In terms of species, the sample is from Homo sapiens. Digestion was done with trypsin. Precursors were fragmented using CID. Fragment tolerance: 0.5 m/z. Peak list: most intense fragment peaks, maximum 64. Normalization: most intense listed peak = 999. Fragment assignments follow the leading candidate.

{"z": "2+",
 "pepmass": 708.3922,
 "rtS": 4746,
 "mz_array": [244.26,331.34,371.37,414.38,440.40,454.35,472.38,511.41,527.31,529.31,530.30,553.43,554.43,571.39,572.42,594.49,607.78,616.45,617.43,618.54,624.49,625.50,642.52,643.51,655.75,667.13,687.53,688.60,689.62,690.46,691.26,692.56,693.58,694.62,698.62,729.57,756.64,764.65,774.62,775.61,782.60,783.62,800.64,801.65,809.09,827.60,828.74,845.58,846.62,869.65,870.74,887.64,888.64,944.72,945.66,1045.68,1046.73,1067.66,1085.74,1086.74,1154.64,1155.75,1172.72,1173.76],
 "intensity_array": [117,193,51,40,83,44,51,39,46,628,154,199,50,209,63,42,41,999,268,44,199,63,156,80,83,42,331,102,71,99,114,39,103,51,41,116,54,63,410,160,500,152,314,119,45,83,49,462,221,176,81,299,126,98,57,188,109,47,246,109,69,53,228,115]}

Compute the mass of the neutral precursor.
Evaluating 2 × (m/z − 1.00728) gives 1414.770 Da.

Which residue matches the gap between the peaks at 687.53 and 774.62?
Subtraction gives 87.09, which matches the residue mass of serine (S) (87.03).

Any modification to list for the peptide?
No, nothing to report.

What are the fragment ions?
371.37 (y3 +VPR) | 616.45 (y6 +ASS) | 687.53 (y7 +A) | 774.62 (y8 +S) | 887.64 (y9 +I) | 529.31 (b4) | 642.52 (b5 +I) | 729.57 (b6 +S) | 800.64 (b7 +A) | 1045.68 (b10 +ASS) | 440.40 (y4-H2O) | 756.64 (y8-H2O) | 869.65 (y9-H2O) | 511.41 (b4-H2O) | 624.49 (b5-H2O) | 782.60 (b7-H2O) | 530.30 (b4 M+1) | 617.43 (y6 M+1) | 643.51 (b5 M+1) | 688.60 (y7 M+1) | 775.61 (y8 M+1) | 783.62 (b7-H2O M+1) | 801.65 (b7 M+1) | 870.74 (y9-H2O M+1) | 888.64 (y9 M+1) | 1046.73 (b10 M+1)

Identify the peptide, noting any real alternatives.
- LQMRISAASSVPR [0.99]

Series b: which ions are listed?
b4, b5, b6, b7 and b10.

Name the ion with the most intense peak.
Identity of m/z 616.45: y6 - the last 6 residues (ASSVPR), charge 1+.

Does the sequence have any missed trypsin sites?
1, after R4.

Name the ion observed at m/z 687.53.
The ion y7 accounts for m/z 687.53: the last 7 residues (AASSVPR), charge 1+.